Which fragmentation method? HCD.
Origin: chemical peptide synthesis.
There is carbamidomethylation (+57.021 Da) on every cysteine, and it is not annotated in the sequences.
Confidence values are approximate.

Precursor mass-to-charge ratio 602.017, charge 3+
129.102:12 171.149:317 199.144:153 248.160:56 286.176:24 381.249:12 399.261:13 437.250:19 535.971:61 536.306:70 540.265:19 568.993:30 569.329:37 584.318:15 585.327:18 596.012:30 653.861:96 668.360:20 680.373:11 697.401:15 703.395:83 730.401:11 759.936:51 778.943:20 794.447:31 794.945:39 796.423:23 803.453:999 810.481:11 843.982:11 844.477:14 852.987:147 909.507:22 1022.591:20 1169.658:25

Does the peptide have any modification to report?
The answer is no.

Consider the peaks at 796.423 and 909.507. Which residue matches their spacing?
The residue matching the gap of 113.084 is leucine or isoleucine (L/I), residue mass 113.084.

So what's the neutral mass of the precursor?
1803.029 Da, where the mass equals 3 times (m/z − 1.00728).

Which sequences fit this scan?
VVSLVHFLLQKYETK
Match probability: 99%

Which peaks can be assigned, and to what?
y1-H2O: 129.102
a2: 171.149
b2: 199.144
y2: 248.160
b3: 286.176
b4-H2O: 381.249
b4: 399.261
internal-SLVH: 437.250
y13+++: 535.971
y13+++ isotope: 536.306
y4: 540.265
y14+++: 568.993
y14+++ isotope: 569.329
y9++: 585.327
precursor-H2O+++: 596.012
y10++: 653.861
y5: 668.360
y11++: 703.395
y12++: 759.936
b13++: 778.943
y13-H2O++: 794.447
y13-NH3++: 794.945
y6: 796.423
y13++: 803.453
y14-H2O++: 843.982
y14-NH3++: 844.477
y14++: 852.987
y7: 909.507
y8: 1022.591
y9: 1169.658